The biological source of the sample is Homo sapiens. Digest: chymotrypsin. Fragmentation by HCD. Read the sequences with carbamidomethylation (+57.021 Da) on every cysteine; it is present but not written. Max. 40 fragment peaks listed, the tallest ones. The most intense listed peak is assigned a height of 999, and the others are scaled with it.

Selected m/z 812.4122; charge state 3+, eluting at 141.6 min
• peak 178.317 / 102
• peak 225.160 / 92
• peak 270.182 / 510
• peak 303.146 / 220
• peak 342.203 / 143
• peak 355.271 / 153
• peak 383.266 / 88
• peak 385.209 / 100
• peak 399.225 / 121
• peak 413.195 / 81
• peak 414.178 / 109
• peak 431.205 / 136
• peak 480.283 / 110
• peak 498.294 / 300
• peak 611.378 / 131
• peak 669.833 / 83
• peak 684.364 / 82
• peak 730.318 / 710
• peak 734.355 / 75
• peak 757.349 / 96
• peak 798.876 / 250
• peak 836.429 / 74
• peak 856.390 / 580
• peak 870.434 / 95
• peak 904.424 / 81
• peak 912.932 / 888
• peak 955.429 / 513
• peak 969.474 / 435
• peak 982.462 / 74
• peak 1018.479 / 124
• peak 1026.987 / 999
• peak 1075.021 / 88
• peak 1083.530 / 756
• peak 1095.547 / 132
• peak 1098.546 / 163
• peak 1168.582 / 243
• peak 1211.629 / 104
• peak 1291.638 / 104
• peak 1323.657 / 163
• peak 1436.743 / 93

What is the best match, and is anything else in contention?
* VGILDILDEENRLPQPSDQHF 0.99

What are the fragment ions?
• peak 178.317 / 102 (unassigned)
• peak 225.160 / 92 (unassigned)
• peak 270.182 / 510 (b3+)
• peak 303.146 / 220 (y2+)
• peak 342.203 / 143 (int(ILD))
• peak 355.271 / 153 (a4+)
• peak 383.266 / 88 (b4+)
• peak 385.209 / 100 (unassigned)
• peak 399.225 / 121 (int(GILD))
• peak 413.195 / 81 (y3-H2O+)
• peak 414.178 / 109 (y3-NH3+)
• peak 431.205 / 136 (y3+)
• peak 480.283 / 110 (b5-H2O+)
• peak 498.294 / 300 (b5+)
• peak 611.378 / 131 (b6+)
• peak 669.833 / 83 (y11++)
• peak 684.364 / 82 (b12++)
• peak 730.318 / 710 (y6+)
• peak 734.355 / 75 (y12++)
• peak 757.349 / 96 (unassigned)
• peak 798.876 / 250 (y13++)
• peak 836.429 / 74 (unassigned)
• peak 856.390 / 580 (y14++)
• peak 870.434 / 95 (unassigned)
• peak 904.424 / 81 (y15-NH3++)
• peak 912.932 / 888 (y15++)
• peak 955.429 / 513 (y8+)
• peak 969.474 / 435 (y16++)
• peak 982.462 / 74 (unassigned)
• peak 1018.479 / 124 (y17-NH3++)
• peak 1026.987 / 999 (y17++)
• peak 1075.021 / 88 (y18-NH3++)
• peak 1083.530 / 756 (y18++)
• peak 1095.547 / 132 (unassigned)
• peak 1098.546 / 163 (unassigned)
• peak 1168.582 / 243 (y20++)
• peak 1211.629 / 104 (b11+)
• peak 1291.638 / 104 (unassigned)
• peak 1323.657 / 163 (unassigned)
• peak 1436.743 / 93 (unassigned)